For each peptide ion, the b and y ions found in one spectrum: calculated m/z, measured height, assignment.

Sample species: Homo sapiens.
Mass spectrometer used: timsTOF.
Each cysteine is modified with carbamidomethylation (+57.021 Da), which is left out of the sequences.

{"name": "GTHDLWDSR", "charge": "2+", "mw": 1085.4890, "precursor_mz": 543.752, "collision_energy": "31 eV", "peakList": [[262.15,70,"y2"],[296.14,35,"b3"],[377.18,31,"y3"],[411.16,45,"b4"],[524.25,60,"b5"],[563.26,24,"y4"],[676.34,100,"y5"],[710.33,24,"b6"],[791.37,91,"y6"],[825.35,73,"b7"],[912.38,15,"b8"],[928.43,34,"y7"]]}

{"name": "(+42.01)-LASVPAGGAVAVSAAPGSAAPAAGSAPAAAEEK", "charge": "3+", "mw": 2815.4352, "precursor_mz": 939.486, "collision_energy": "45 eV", "peakList": [[276.16,92,"y2"],[314.17,39,"b3"],[476.24,37,"y4"],[547.27,30,"y5"],[585.29,100,"y13²⁺"],[638.35,48,"b7"],[695.37,71,"b8"],[715.36,23,"y7"],[766.41,57,"b9"],[776.88,72,"y18²⁺"],[865.48,58,"b10"],[873.43,34,"y9"],[930.45,49,"y10"],[1001.49,39,"y11"],[1035.58,51,"b12"],[1169.58,79,"y13"],[1202.61,63,"y29²⁺"],[1240.62,34,"y14"]]}

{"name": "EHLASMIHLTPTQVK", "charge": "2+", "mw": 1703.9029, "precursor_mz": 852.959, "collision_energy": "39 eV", "peakList": [[246.18,50,"y2"],[380.19,84,"b3"],[673.39,56,"y6"],[782.39,72,"b7"],[786.47,79,"y7"],[919.45,39,"b8"],[923.53,100,"y8"],[1032.53,26,"b9"],[1036.61,39,"y9"],[1438.81,38,"y13"]]}

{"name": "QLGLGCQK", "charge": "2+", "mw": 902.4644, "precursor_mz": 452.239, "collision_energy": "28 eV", "peakList": [[242.15,30,"b2"],[275.17,21,"y2"],[299.17,17,"b3"],[435.20,34,"y3"],[469.28,19,"b5"],[492.22,69,"y4"],[605.31,25,"y5"],[629.31,16,"b6"],[662.33,100,"y6"],[757.37,20,"b7"],[775.41,21,"y7"]]}

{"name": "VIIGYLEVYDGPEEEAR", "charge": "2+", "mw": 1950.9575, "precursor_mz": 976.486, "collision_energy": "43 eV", "peakList": [[326.24,56,"b3"],[375.20,49,"y3"],[383.27,59,"b4"],[504.24,27,"y4"],[546.33,100,"b5"],[659.41,50,"b6"],[730.34,62,"y6"],[787.36,85,"y7"],[788.46,29,"b7"],[887.52,25,"b8"],[902.39,32,"y8"],[1050.59,27,"b9"],[1065.45,31,"y9"],[1164.52,27,"y10"],[1165.61,34,"b10"],[1222.64,20,"b11"],[1293.56,27,"y11"],[1406.64,28,"y12"],[1569.71,16,"y13"],[1626.73,33,"y14"]]}

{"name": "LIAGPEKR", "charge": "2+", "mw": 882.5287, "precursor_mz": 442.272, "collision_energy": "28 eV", "peakList": [[298.21,33,"b3"],[303.21,46,"y2"],[432.26,33,"y3"],[529.31,39,"y4"],[586.33,29,"y5"],[657.37,100,"y6"],[770.45,36,"y7"]]}

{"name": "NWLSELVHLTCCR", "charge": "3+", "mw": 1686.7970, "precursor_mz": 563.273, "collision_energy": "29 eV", "peakList": [[414.21,79,"b3"],[423.69,99,"y6²⁺"],[529.77,67,"y8²⁺"],[594.29,100,"y9²⁺"],[596.23,52,"y4"],[637.80,50,"y10²⁺"],[694.34,69,"y11²⁺"],[709.31,75,"y5"],[787.38,54,"y12²⁺"],[846.37,67,"y6"],[945.44,30,"y7"]]}

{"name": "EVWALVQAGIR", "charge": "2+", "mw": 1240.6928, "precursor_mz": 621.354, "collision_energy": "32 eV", "peakList": [[345.22,39,"y3"],[415.20,24,"b3"],[416.26,86,"y4"],[486.23,15,"b4"],[544.32,62,"y5"],[599.32,22,"b5"],[643.39,100,"y6"],[698.39,15,"b6"],[756.47,52,"y7"],[827.51,37,"y8"],[1013.59,16,"y9"]]}

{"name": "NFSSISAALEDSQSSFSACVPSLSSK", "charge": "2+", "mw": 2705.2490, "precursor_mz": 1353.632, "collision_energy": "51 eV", "peakList": [[234.14,82,"y2"],[321.18,37,"y3"],[436.18,74,"b4"],[618.35,91,"y6"],[707.34,38,"b7"],[717.41,74,"y7"],[778.37,91,"b8"],[877.44,59,"y8"],[891.46,85,"b9"],[1020.50,33,"b10"],[1135.53,100,"b11"],[1182.58,61,"y11"],[1571.74,79,"y15"],[1671.75,33,"b16"]]}

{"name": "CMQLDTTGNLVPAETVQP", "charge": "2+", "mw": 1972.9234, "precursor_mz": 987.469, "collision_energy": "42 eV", "peakList": [[420.14,35,"b3"],[741.38,100,"y7"],[749.30,15,"b6"],[840.45,39,"y8"],[850.34,22,"b7"],[1134.49,50,"b10"],[1233.56,30,"b11"]]}

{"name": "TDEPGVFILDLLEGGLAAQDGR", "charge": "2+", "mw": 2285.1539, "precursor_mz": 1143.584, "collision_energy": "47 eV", "peakList": [[546.26,17,"y5"],[617.30,31,"y6"],[730.38,47,"y7"],[746.34,29,"b7"],[859.42,57,"b8"],[972.50,100,"b9"],[973.47,17,"y10"],[1314.66,32,"y13"],[1556.78,21,"b15"]]}

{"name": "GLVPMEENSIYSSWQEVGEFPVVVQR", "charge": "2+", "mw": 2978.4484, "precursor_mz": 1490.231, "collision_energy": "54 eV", "peakList": [[303.18,68,"y2"],[367.23,100,"b4"],[402.25,81,"y3"],[627.32,20,"b6"],[697.44,86,"y6"],[844.50,53,"y7"],[973.55,61,"y8"],[1030.57,33,"y9"],[1129.64,39,"y10"],[1320.61,33,"b12"],[1407.65,33,"b13"]]}

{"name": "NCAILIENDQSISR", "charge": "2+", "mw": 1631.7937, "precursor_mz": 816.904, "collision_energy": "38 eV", "peakList": [[275.08,68,"b2"],[346.12,29,"b3"],[459.20,54,"b4"],[462.27,40,"y4"],[572.29,72,"b5"],[685.37,74,"b6"],[705.35,31,"y6"],[819.40,48,"y7"],[928.46,59,"b8"],[948.44,100,"y8"],[1061.52,58,"y9"],[1171.54,35,"b10"],[1174.61,36,"y10"],[1258.57,31,"b11"],[1287.69,24,"y11"],[1358.73,35,"y12"]]}

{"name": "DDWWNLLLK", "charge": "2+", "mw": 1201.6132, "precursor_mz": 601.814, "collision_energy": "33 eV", "peakList": [[260.20,53,"y2"],[373.28,41,"y3"],[417.14,61,"b3"],[486.36,28,"y4"],[600.41,79,"y5"],[603.22,19,"b4"],[786.49,100,"y6"],[830.35,15,"b6"],[943.43,24,"b7"],[972.57,18,"y7"],[1087.59,32,"y8"]]}